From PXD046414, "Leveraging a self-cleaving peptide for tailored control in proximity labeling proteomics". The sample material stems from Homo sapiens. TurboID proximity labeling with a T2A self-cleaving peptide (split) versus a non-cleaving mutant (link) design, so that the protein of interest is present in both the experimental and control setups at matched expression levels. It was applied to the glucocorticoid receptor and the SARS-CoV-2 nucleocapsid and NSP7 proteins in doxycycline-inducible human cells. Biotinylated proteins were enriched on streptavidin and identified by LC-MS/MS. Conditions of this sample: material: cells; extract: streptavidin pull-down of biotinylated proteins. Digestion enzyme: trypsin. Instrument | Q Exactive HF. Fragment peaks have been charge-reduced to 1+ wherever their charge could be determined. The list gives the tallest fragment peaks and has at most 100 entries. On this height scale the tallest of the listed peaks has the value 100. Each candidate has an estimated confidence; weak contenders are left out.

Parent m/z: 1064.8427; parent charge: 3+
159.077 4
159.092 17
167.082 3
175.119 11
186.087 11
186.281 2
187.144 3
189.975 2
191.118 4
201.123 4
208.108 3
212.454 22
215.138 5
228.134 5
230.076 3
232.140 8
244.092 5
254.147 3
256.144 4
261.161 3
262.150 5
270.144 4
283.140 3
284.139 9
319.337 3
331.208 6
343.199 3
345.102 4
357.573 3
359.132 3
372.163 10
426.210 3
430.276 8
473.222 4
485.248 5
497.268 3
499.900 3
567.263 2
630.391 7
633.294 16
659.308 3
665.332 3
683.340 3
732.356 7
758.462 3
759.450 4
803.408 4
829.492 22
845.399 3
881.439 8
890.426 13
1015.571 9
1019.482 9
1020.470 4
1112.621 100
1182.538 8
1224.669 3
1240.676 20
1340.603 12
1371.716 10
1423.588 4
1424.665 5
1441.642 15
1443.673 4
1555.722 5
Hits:
- GQWLSGFFDYGSFSEIMQPWAQTVVVGR (firm, 99%)
Formula: C149H210N36O41S
Calculated mass: 3191.5175 Da
Backbone bonds with an ion: 14 of 27
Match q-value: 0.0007
Protein match: Acetyl-CoA carboxylase 1 (ACACA, Q13085)
Location: 1948-1975
Observed mass: 3191.506 Da
Stretches of unproven order: G1-Q2, S5-I16, T23-V24
Peak labels: y1 = 175.119, y2 = 232.140, y3 = 331.208, y4 = 430.276, y6 = 630.391, y7 = 758.462, y8 = 829.492, y9 = 1015.571, y10 = 1112.621, y11 = 1240.676, y12 = 1371.716, b2 = 186.087, b3 = 372.163, b4 = 485.248, b9-H2O = 1020.470, internal LS = 201.123, internal PW-CO = 256.144, internal PW = 284.139, imm(W) = 159.092